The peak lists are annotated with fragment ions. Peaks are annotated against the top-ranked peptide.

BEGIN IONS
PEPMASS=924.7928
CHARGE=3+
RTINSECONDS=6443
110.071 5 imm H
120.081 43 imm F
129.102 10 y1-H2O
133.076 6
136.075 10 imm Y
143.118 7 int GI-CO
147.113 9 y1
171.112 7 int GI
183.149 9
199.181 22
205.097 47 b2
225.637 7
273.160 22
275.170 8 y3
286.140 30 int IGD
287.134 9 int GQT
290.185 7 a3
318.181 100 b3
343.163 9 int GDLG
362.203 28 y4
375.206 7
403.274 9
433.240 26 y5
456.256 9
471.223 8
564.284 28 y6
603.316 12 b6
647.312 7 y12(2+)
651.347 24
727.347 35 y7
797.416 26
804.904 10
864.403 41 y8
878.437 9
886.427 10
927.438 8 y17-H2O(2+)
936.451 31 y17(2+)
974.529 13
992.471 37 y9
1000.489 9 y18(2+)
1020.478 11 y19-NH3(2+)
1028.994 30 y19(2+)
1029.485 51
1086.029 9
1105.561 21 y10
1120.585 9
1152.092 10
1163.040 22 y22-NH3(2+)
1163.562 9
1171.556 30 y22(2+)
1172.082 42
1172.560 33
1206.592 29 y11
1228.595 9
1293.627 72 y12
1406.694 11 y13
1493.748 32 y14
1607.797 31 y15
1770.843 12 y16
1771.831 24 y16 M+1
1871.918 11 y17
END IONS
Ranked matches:
#1 FGIIGDLGQTYNSLSTLQHYMASGAK (99%)
Mods: none
Formula: C123H190N32O39S
Monoisotopic mass: 2771.3589 Da
Mass error: -0.8 ppm
Explained intensity: 71%
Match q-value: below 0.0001
Protein match: Purple acid phosphatase (LOC101261339, A0A3Q7I0P8)
Position in protein: 156-181
Species: Solanum lycopersicum
Observed mass: 2771.357 Da
Order not fixed by the main ion series: F1-G2, G5-D6, G24-A25

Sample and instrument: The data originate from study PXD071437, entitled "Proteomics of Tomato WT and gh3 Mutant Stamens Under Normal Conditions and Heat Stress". Sample from Solanum lycopersicum. Experimental condition: strain: Micro-Tom; material: stamens from 10 mm floral buds. Protease used: trypsin. Source instrument: Q Exactive.